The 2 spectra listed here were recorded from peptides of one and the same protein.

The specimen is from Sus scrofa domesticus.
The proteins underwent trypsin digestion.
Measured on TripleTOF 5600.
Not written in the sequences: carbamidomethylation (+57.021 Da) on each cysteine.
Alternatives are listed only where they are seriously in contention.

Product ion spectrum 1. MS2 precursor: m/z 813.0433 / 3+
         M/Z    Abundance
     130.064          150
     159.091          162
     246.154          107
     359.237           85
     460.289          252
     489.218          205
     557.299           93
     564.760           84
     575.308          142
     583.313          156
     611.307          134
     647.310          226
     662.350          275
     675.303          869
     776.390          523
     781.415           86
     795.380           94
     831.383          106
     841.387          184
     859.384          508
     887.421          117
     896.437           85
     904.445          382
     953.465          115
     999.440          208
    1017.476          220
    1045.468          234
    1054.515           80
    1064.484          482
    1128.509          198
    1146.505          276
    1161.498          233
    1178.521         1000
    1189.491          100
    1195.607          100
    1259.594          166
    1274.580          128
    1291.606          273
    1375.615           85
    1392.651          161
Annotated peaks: 246.15 = y2, 359.24 = y3, 460.29 = y4, 575.31 = y5, 662.35 = y6, 776.39 = y7, 904.45 = y8, 1064.48 = y9, 1178.52 = y10, 1291.61 = y11, 1392.65 = y12, 489.22 = b5, 675.30 = b6, 859.38 = b8, 1045.47 = b9, 1146.51 = b10, 1259.59 = b11, 831.38 = b14^2, 557.30 = y5-H2O, 887.42 = y8-NH3, 1161.50 = y10-NH3, 1274.58 = y11-NH3, 1375.62 = y12-NH3, 611.31 = b6-CH4SO, 841.39 = b8-H2O, 1128.51 = b10-H2O, 564.76 = b10-H2O^2, 647.31 = a6, 1017.48 = a9, 159.09 = W immonium
Best hit: RGM[Oxidation]GAWPSWTLNCQNSDTLAR
Match confidence: 0.99

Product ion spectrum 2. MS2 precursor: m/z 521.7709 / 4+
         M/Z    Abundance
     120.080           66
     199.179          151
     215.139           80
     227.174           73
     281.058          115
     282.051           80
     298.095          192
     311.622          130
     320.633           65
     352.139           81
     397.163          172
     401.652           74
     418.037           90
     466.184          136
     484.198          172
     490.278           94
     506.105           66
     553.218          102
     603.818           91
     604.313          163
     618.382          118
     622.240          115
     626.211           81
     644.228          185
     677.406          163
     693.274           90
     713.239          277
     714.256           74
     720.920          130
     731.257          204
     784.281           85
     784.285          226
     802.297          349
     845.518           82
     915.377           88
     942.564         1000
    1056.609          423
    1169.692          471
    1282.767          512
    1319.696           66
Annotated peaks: 490.28 = y4, 618.38 = y5, 845.52 = y7, 942.56 = y8, 1056.61 = y9, 1169.69 = y10, 1282.77 = y11, 677.41 = y12^2, 720.92 = y13^2, 298.10 = b2, 397.16 = b3, 484.20 = b4, 644.23 = b5, 731.26 = b6, 802.30 = b7, 401.65 = b7^2, 915.38 = b8, 466.18 = b4-H2O, 626.21 = b5-H2O, 713.24 = b6-H2O, 784.29 = b7-H2O, 199.18 = int. LL-CO, 215.14 = int. TI, 227.17 = int. LL
Best hit: CHVSCSALLNPNLKETIK
Match confidence: 0.99

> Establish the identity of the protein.
Lysozyme like 4 (LYZL4, A0A8D1GZ77).

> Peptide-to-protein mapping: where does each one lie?
CHVSCSALLNPNLKETIK (91-108), RGMGAWPSWTLNCQNSDTLAR (118-138).

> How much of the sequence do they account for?
The peptides cover 39 of the 145 residues, i.e. 27%.